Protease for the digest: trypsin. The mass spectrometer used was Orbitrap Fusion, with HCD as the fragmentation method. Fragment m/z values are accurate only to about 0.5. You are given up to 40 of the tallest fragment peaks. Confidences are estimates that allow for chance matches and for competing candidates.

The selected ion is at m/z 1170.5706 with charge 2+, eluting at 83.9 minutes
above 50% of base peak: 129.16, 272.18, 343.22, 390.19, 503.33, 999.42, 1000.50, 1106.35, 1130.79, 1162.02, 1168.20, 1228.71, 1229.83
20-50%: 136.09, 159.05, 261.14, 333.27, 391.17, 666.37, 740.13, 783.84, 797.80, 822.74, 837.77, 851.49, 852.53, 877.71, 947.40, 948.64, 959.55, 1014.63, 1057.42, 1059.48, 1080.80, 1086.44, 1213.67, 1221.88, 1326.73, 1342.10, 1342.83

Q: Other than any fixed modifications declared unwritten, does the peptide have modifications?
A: Negative.

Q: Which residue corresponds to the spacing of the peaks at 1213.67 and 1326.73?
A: The gap equals 113.06 and corresponds to leucine or isoleucine (L/I), which has a residue mass of 113.08.

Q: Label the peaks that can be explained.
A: 333.27 -> y2, 390.19 -> y3, 503.33 -> y4, 666.37 -> y5, 851.49 -> y7, 1014.63 -> y8, 1228.71 -> y10, 740.13 -> y12++, 272.18 -> b3, 343.22 -> b4, 999.42 -> b10, 1213.67 -> b12, 1326.73 -> b13, 129.16 -> y1-H2O, 136.09 -> Imm-Y, 391.17 -> y3 13C, 1229.83 -> y10 13C

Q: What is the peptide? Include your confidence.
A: SALAMADSDHLTIYNAYLGWK (prob. 99%)